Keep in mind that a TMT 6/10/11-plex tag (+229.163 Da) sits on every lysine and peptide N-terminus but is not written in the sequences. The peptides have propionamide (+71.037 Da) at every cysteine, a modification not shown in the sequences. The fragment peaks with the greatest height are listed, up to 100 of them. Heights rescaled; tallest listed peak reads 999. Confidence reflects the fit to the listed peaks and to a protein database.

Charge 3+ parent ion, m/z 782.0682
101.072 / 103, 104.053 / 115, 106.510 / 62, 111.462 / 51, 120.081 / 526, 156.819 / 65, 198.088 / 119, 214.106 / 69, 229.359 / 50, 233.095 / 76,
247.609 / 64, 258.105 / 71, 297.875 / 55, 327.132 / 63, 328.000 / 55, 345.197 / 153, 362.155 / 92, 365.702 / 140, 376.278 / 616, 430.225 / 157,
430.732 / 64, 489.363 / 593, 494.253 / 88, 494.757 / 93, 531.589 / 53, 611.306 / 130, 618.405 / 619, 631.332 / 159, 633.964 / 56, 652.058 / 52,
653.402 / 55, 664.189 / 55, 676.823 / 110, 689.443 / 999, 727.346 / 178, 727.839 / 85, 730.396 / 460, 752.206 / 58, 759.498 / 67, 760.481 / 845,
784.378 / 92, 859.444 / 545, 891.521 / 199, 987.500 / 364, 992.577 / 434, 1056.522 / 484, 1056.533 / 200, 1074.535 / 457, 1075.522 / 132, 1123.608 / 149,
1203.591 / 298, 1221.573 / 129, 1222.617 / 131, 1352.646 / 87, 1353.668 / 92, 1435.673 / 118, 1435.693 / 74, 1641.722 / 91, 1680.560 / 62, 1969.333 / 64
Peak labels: 376.28 (y1), 489.36 (y2), 618.41 (y3), 689.44 (y4), 760.48 (y5), 891.52 (y6), 992.58 (y7), 1123.61 (y8), 345.20 (b1), 631.33 (b4), 730.40 (b5), 859.44 (b6), 987.50 (b7), 1074.54 (b8), 1352.65 (b10), 1056.52 (b8-H2O), 1203.59 (b9-H2O), 1435.67 (b11-H2O), 233.10 (MT internal), 101.07 (Imm-Q), 104.05 (Imm-M), 120.08 (Imm-F)
Putative IDs:
- N(+0.98)ATNVEQSFMTMAAEIK (0.98)
Elemental formula: C95[13C]8H168N22[15N]2O33S2
Calculated monoisotopic mass: 2343.1856 Da
Bond coverage: 14 of 16
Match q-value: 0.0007
Protein match: Ras-related protein Rab-1A (Rab1a, P62821)
Protein positions: 157-173
Stretches of unproven order: A2-N4

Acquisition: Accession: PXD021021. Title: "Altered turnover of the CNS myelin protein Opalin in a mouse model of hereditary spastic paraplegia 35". Source organism: Mus musculus. Sample conditions: material: brain myelin; mixed conditions: wild type and FA2H knockout at 6, 13 and 17 months. Digestion of the proteins employed trypsin. Spectra were acquired on LTQ Orbitrap Velos. Processing: isotope clusters collapsed and converted to charge 1; other peaks left as measured.